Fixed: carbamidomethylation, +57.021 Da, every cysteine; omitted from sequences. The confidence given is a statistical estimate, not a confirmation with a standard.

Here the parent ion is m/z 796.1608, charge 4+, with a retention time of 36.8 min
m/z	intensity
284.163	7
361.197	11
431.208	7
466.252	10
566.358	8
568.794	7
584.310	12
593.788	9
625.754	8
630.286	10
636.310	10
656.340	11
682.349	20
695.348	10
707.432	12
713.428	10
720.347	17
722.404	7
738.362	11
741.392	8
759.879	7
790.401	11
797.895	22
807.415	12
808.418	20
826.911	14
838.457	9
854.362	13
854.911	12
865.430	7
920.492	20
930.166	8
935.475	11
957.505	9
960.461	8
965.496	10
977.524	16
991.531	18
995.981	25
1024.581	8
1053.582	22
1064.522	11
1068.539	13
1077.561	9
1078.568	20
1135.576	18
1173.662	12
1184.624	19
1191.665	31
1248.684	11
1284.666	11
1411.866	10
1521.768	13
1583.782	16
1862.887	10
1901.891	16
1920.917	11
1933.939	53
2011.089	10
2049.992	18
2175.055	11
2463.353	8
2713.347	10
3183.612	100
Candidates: no reliable match

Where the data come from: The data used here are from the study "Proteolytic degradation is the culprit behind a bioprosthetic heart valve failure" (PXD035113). Species of origin: Homo sapiens. The protease used was trypsin. The peptides were measured on maXis.